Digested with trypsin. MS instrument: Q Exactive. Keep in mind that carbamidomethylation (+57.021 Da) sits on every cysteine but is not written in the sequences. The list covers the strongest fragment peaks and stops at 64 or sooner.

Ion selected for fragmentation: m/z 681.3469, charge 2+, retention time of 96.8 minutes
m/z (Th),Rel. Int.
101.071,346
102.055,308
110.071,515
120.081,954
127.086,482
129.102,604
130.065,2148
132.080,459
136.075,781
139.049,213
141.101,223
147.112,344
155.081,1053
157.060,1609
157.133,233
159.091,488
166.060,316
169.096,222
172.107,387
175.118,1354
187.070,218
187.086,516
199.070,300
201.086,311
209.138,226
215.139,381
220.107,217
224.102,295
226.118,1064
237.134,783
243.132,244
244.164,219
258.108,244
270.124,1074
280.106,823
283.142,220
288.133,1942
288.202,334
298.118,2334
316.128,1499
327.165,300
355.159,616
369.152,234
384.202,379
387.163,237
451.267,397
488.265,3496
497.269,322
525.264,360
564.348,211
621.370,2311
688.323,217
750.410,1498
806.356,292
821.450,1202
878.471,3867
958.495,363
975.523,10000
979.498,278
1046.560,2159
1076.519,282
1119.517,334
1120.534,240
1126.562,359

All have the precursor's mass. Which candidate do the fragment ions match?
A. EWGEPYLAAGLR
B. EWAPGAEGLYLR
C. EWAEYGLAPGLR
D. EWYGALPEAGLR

Candidate B. b and y ions matched: 4 for A, 13 for B, 7 for C and 4 for D.

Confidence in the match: firm
Annotated peaks: [(102.06, "a(1)"), (127.09, "int. PG-CO"), (136.08, "immonium Y"), (141.10, "int. AP-CO"), (155.08, "int. PG"), (159.09, "immonium W"), (169.10, "int. AP"), (175.12, "y(1)"), (187.07, "int. EG"), (201.09, "int. AE"), (226.12, "int. APG"), (258.11, "int. GAE"), (288.13, "a(2)"), (288.20, "y(2)"), (298.12, "b(2)-H2O"), (316.13, "b(2)"), (355.16, "int. PGAE"), (369.15, "b(3)-H2O"), (387.16, "b(3)"), (451.27, "y(3)"), (488.27, "y(9) 2+"), (525.26, "int. PGAEGL"), (564.35, "y(4)"), (621.37, "y(5)"), (750.41, "y(6)"), (821.45, "y(7)"), (878.47, "y(8)"), (958.50, "y(9)-NH3"), (975.52, "y(9)"), (1046.56, "y(10)")]